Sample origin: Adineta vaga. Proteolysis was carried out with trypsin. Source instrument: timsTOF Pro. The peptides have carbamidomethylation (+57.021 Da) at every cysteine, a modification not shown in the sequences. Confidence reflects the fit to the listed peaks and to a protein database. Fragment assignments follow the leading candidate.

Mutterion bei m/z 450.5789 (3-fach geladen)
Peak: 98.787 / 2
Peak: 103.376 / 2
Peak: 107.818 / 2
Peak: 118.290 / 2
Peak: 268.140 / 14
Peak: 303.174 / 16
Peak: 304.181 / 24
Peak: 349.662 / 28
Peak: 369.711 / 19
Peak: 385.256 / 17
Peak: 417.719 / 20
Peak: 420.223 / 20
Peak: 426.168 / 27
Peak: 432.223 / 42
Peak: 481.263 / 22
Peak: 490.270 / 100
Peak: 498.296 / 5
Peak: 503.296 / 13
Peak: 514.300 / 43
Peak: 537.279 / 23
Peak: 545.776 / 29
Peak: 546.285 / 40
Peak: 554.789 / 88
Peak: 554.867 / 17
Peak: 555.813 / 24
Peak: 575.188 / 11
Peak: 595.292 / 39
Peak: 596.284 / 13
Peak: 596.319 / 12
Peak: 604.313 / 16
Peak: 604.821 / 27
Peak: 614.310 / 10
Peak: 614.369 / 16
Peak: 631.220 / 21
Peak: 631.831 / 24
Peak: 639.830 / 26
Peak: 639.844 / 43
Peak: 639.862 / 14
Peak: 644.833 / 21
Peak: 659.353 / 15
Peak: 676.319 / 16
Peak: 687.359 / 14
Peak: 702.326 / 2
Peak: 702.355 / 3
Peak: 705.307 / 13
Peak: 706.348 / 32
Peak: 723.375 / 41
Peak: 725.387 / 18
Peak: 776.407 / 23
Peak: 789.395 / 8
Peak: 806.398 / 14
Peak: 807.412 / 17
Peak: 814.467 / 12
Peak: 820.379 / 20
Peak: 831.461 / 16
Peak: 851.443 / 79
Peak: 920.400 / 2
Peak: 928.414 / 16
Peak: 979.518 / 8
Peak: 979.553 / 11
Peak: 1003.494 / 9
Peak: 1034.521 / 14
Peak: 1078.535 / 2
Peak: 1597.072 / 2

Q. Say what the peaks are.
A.
  303.174 y2 +QR
  432.223 y3 +E
  595.292 y4 +Y
  723.375 y5 +K
  851.443 y6 +Q
  979.518 y7 +K
  490.270 y7++
  554.789 y8++ +E
  604.313 y9++ +V
  639.844 y10++ +A
  706.348 y5-NH3
  481.263 y7-H2O++
  545.776 y8-H2O++
  546.285 y8-NH3++
  369.711 b7-NH3++
  385.256 internal KQK
  420.223 internal QKY
  514.300 internal EKQK

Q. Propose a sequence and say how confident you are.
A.
1. AAVEKQKYEQR [99%]

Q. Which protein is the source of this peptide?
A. HMG box domain-containing protein (IZO911_LOCUS23792, A0A814Q5I0, Adineta steineri), residues 72 to 82 (other genes whose proteins hold it: 1).

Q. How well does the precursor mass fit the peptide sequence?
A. Taking 450.5772 as the calculated m/z, the error equals +3.7 ppm.

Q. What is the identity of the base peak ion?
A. Peak m/z 490.270 -> y7++: the last 7 residues (KQKYEQR), charge 2+.